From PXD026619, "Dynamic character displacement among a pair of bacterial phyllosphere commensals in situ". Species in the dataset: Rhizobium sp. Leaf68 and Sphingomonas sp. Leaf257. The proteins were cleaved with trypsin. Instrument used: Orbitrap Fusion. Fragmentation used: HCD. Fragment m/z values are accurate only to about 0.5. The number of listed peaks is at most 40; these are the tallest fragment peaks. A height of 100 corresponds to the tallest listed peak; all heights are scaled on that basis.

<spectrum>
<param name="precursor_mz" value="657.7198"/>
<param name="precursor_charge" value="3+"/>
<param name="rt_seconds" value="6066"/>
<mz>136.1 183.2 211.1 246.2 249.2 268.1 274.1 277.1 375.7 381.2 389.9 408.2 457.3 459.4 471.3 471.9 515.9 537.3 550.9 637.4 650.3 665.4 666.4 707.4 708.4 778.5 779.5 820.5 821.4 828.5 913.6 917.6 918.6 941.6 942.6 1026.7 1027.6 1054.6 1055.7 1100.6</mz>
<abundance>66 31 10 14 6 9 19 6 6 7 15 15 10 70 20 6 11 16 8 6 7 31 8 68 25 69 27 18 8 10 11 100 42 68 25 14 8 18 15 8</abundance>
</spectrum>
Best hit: LGARPAVLYLPIGIEGGFK
Certainty: 99%
Chemical formula: C94H151N23O23
Error: +1.1 ppm
What each peak is: 917.6 is y(9), 459.4 is y(9)++, 778.5 is b(8), 941.6 is b(9), 707.4 is y(7), 136.1 is imm(Y), 918.6 is y(9) isotope, 665.4 is b(7), 779.5 is b(8) isotope, 942.6 is b(9) isotope, 708.4 is y(7) isotope, 471.3 is b(9)++, 1054.6 is b(10), 820.5 is y(8), 537.3 is y(5), 408.2 is y(4), 1055.7 is b(10) isotope, 389.9 is b(8)++, 1026.7 is a(10), 515.9 is y(10)++, 666.4 is b(7) isotope, 821.4 is y(8) isotope, 381.2 is b(4)-NH3, 650.3 is y(6), 277.1 is y(2)-NH3, 637.4 is a(7)